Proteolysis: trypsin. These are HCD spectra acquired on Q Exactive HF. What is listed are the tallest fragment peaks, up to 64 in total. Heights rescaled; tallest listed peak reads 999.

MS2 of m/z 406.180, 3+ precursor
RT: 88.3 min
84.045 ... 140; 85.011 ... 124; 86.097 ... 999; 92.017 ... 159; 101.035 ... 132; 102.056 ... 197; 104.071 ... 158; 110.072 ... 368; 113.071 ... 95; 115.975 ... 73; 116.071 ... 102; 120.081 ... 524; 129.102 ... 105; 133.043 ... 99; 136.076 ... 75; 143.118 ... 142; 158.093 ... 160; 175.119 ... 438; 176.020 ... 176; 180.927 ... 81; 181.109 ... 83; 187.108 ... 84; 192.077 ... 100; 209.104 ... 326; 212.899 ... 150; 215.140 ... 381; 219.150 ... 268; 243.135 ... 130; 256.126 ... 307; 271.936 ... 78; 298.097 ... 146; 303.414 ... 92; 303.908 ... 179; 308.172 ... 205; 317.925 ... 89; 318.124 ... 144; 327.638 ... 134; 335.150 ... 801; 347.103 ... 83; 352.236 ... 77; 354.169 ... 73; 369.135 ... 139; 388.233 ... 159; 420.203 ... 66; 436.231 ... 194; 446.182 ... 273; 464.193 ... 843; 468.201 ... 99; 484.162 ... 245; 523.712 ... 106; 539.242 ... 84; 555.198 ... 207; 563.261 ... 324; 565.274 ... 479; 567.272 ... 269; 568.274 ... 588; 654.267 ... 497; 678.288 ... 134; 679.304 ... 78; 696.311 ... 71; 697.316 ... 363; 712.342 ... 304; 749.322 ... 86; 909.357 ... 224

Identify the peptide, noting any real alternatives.
VAHC(+57.02)ADVEC(+57.02)R
Reliability: very strong
Could also be: none close

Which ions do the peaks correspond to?
mz,ion
175.119,y1
335.150,y2
464.193,y3
563.261,y4
678.288,y5
749.322,y6
909.357,y7
523.712,y8++
308.172,b3
468.201,b4
539.242,b5
654.267,b6
327.638,b6++
158.093,y1-NH3
318.124,y2-NH3
446.182,y3-H2O
143.118,a2
347.103,internal C(+57.02)AD
369.135,internal AHC(+57.02)
484.162,internal HC(+57.02)AD
84.045,E-H2O immonium
102.056,E immonium
110.072,H immonium
133.043,C(cam) immonium

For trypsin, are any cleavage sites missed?
Zero.

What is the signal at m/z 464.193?
Identity of m/z 464.193: y3 - the last 3 residues (ECR), charge 1+.

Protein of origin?
Uncharacterized protein (NITINOP_1004, A0A0S4KUG9), residues 636 to 645.